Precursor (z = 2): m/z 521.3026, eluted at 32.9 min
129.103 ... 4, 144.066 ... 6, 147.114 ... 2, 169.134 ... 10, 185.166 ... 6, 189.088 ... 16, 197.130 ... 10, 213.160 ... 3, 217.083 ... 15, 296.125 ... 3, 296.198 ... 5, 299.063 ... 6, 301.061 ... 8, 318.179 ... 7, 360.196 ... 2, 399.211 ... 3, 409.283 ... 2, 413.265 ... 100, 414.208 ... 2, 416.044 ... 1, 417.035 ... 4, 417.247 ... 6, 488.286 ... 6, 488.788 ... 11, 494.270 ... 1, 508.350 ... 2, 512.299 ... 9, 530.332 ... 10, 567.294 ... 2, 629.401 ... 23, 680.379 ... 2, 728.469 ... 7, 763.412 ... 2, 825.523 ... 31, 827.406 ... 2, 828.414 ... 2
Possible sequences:
1. DTPVVLVGNK - 99%
Modifications: none; Formula: C46H80N12O15; Monoisotopic mass: 1040.5866 Da; Share of listed intensity explained: 82%; Species: Homo sapiens
Peak identities: 129.103 [y1-H2O], 147.114 [y1], 169.134 [PV-CO internal], 185.166 [VL-CO internal], 189.088 [a2], 197.130 [PV internal], 213.160 [VL internal], 217.083 [b2], 296.125 [b3-H2O], 296.198 [PVV internal], 318.179 [y3], 409.283 [PVVL internal], 413.265 [y8 2+], 417.247 [y4], 508.350 [PVVLV internal], 512.299 [prec-H2O 2+], 530.332 [y5], 629.401 [y6], 728.469 [y7], 825.523 [y8]

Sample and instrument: Sample organism: Homo sapiens. The peptide ions were fragmented by HCD.